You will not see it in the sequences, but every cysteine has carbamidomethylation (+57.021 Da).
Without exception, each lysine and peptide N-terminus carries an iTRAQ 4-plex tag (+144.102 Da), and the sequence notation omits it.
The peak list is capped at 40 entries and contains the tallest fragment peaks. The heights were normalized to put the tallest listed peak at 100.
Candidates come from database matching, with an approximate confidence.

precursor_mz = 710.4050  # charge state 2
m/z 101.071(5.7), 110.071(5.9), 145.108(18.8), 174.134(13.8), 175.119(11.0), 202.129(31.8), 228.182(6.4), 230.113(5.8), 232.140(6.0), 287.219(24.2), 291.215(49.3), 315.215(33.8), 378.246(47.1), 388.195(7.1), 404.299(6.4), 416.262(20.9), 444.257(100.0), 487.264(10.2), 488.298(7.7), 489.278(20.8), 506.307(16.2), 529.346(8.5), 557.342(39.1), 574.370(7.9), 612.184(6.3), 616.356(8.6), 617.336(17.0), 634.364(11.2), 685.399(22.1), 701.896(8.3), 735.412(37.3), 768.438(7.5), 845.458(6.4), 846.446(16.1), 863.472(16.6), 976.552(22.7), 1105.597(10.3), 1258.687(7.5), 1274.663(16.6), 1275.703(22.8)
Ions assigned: 101.071: Q immonium; 145.108: cleaved tag; 174.134: a1; 202.129: b1; 230.113: internal QT; 287.219: a2; 291.215: y1; 315.215: b2; 378.246: y2; 416.262: a3; 444.257: b3; 488.298: y3-H2O; 489.278: y3-NH3; 506.307: y3; 529.346: a4; 557.342: b4; 616.356: y4-H2O; 617.336: y4-NH3; 634.364: y4; 685.399: b5; 701.896: precursor-NH3²⁺; 735.412: y5; 768.438: b6-H2O; 845.458: y6-H2O; 846.446: y6-NH3; 863.472: y6; 976.552: y7; 1105.597: y8
Peptide call: GLELQTQQSK (0.99)
Elemental formula: C55[13C]6H106N16[15N]2O20 | Calculated monoisotopic mass: 1418.7973 Da | Precursor mass error: -1.3 ppm | From protein: Presequence protease, mitochondrial (Pitrm1, Q8K411) | Residues: 541-550 | Neutral mass: 1418.795 Da | Residues whose order the peaks leave open: none

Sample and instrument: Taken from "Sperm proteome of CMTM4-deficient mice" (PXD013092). Sample source (organism): Mus musculus. Experimental condition: material: sperm; itraq mix: Cmtm4 knockout and wild type. Digestion was done with trypsin. MS used: Q Exactive.